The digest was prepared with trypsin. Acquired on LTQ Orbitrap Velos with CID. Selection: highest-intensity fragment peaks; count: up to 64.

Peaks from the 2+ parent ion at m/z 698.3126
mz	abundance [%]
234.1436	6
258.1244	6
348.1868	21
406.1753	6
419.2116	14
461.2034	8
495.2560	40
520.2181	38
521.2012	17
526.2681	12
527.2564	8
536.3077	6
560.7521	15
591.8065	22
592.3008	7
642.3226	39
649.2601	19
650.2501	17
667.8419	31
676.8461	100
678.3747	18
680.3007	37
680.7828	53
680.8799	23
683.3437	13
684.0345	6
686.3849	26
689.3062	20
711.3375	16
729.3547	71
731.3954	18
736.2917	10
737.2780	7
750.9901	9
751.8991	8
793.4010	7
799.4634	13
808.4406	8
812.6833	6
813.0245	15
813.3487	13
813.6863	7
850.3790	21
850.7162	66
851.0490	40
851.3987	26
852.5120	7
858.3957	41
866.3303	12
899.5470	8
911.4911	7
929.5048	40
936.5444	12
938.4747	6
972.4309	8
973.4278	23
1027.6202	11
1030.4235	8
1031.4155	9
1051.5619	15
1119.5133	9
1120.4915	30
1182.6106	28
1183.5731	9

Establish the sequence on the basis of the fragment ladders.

Taking the precursor at m/z 698.3126 with its charge of 2+, we get a neutral mass of 1394.611 Da.

The y series is read from the C-terminus and starts from water plus a proton (19.018):
y2 234.1436: +215.1258 = possibly K + S
y3 348.1868: +114.0432 = N
y4 495.2560: +147.0692 = F
y5 642.3226: +147.0666 = F
y6 729.3547: +87.0321 = S
y7 858.3957: +129.0410 = a mass that would fit E
y8 973.4278: +115.0321 = D
y9 1120.4915: +147.0637 = F
Last y -> MH+ (whole peptide): 275.13 = possibly F + Q, or K + M(+15.99)

What the steps support is <275.13>FD<129.0410>SFFN<215.1258>; they leave the rest open.

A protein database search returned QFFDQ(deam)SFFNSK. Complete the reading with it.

- QF: calculated 275.127, observed 275.13
- Q(deam): calculated 129.043, observed 129.0410
- SK: calculated 215.127, observed 215.1258
Its calculated mass is 1394.614 Da, and the precursor gives 1394.611.

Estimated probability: 99%
Assignments:
234.1436  y2
258.1244  b2-H2O
348.1868  y3
406.1753  b3-NH3
495.2560  y4
520.2181  b4-H2O
521.2012  b4-NH3
560.7521  y9++
642.3226  y5
649.2601  b5-H2O
650.2501  b5-NH3
689.3062  precursor-H2O++
711.3375  y6-H2O
729.3547  y6
736.2917  b6-H2O
737.2780  b6-NH3
858.3957  y7
973.4278  y8
1030.4235  b8-H2O
1031.4155  b8-NH3
1120.4915  y9